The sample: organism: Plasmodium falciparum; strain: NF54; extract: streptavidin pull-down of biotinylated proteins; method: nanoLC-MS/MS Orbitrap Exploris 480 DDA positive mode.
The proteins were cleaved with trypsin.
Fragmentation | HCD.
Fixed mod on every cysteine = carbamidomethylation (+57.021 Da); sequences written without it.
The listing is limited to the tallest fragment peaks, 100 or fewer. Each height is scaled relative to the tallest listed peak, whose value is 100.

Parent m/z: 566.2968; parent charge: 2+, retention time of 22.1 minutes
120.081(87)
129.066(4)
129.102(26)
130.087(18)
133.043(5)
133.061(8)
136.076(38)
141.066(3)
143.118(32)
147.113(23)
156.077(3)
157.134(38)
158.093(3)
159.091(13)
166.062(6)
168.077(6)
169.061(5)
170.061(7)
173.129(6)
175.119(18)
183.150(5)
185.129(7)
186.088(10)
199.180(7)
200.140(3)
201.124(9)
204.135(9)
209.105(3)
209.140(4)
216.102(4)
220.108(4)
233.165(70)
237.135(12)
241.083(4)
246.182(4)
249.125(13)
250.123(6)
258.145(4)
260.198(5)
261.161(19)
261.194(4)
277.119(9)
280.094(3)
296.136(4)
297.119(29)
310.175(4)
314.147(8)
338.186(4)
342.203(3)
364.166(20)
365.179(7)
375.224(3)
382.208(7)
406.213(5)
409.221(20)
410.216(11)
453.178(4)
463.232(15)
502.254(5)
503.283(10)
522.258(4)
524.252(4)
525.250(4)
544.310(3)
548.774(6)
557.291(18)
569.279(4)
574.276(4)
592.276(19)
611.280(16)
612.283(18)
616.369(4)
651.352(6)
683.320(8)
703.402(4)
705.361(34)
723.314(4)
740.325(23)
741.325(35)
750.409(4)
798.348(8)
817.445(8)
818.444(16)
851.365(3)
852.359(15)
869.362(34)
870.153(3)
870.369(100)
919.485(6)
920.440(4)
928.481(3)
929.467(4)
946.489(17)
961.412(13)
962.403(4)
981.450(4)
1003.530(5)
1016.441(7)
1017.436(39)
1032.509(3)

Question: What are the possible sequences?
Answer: {"QGQILEVCGK": 0.99}

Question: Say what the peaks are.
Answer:
147.11: y(1)
204.14: y(2)
364.17: y(3)
463.23: y(4)
592.28: y(5)
705.36: y(6)
818.44: y(7)
1003.53: y(9)
186.09: b(2)
314.15: b(3)
129.10: y(1)-18
130.09: y(1)-17
928.48: y(8)-18
929.47: y(8)-17
168.08: b(2)-18
169.06: b(2)-17
296.14: b(3)-18
297.12: b(3)-17
409.22: b(4)-18
651.35: b(6)-18
750.41: b(7)-18
158.09: a(2)
557.29: prec-18^2
342.20: internal LEV
133.04: C(cam) immonium

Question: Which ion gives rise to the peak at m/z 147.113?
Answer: The peak at m/z 147.113 is assigned to y(1), which represents the last residue (K), charge 1+.

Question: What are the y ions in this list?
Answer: y1, y2, y3, y4, y5, y6, y7 and y9.

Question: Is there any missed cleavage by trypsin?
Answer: No.